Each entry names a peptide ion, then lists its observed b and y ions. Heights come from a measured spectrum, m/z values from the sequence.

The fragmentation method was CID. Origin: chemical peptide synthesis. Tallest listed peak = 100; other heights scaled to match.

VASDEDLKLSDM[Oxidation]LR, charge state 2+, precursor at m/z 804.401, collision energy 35
373.172 6% b4
435.238 72% y3
486.256 11% b9++
496.284 11% y8++
502.214 6% b5
550.265 17% y4
587.285 11% b11++
617.241 28% b6
618.319 56% y10++
637.297 67% y5
675.832 22% y11++
717.345 6% b13++
719.348 78% y12++
730.325 33% b7
750.381 100% y6
754.867 39% y13++
858.420 17% b8
878.476 61% y7
971.504 50% b9
991.560 44% y8
1058.536 11% b10
1106.587 22% y9
1173.563 94% b11
1235.630 6% y10

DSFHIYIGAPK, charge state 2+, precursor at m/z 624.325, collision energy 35
244.166 34% y2
315.203 7% y3
372.224 24% y4
449.761 100% y8++
467.227 1% b8++
485.308 21% y5
487.194 49% b4
502.745 2% b9++
523.295 50% y9++
551.272 3% b10++
566.811 44% y10++
600.278 53% b5
648.372 98% y6
761.456 92% y7
763.341 20% b6
876.425 19% b7
898.515 35% y8
933.446 17% b8
1004.484 52% b9
1045.583 5% y9

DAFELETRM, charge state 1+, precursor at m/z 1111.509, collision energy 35
407.207 10% y3
463.182 2% b4
576.266 2% b5
649.334 16% y5
705.309 2% b6
778.376 1% y6
806.357 1% b7
925.445 3% y7
962.458 15% b8
996.482 100% y8

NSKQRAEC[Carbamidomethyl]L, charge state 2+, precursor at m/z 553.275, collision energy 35
202.082 4% b2
229.622 4% b4++
292.133 19% y2
330.177 3% b3
343.191 3% b6++
388.690 1% y6++
407.712 8% b7++
421.175 3% y3
452.737 36% y7++
458.236 7% b4
487.727 80% b8++
492.212 9% y4
496.253 100% y8++
614.337 7% b5
648.313 17% y5
685.374 9% b6
776.372 40% y6
814.417 27% b7
904.467 10% y7
974.447 6% b8
991.499 3% y8

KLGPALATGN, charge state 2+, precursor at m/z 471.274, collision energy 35
133.061 2% y1
190.082 24% y2
242.186 11% b2
291.130 41% y3
299.208 7% b3
326.213 4% b7++
362.167 72% y4
376.737 3% b8++
396.261 6% b4
405.248 5% b9++
546.288 3% y6
580.382 100% b6
643.341 11% y7
651.419 75% b7
700.362 24% y8
752.466 44% b8
809.488 42% b9